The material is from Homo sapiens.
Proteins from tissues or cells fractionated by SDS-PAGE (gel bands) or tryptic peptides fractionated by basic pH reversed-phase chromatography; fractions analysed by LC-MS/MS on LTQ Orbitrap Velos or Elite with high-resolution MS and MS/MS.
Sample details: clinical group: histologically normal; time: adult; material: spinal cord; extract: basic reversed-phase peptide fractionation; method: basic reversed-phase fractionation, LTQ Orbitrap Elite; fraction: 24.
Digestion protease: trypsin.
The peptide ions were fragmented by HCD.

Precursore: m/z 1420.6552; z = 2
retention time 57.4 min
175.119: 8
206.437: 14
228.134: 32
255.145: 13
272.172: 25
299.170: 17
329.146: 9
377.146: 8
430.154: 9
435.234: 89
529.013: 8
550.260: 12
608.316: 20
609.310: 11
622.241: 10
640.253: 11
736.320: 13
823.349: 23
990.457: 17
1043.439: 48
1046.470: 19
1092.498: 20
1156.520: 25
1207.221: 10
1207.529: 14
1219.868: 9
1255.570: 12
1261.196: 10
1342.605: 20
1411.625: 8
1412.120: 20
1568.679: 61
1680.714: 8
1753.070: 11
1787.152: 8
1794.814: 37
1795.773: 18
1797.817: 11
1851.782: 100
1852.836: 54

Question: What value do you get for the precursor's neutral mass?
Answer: It is 2839.296 Da, since (m/z − 1.00728) × 2 gives that value.

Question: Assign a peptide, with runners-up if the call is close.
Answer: VQAENDFGKGPEPESVIGYSGEDYPR
Confidence: 99%

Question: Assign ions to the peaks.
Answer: y1 at 175.119, b2 at 228.134, y2-NH3 at 255.145, y2 at 272.172, b3 at 299.170, internal-QAE at 329.146, internal-NDF at 377.146, internal-AEND at 430.154, y3 at 435.234, y4 at 550.260, b6-NH3 at 640.253, y6 at 736.320, y7 at 823.349, y18^2 at 990.457, y9 at 1043.439, y20^2 at 1092.498, y10 at 1156.520, b12-NH3 at 1255.570, y12 at 1342.605, parent-H2O^2 at 1411.625, parent-NH3^2 at 1412.120, b15-NH3 at 1568.679, y15-NH3 at 1680.714, y16 at 1794.814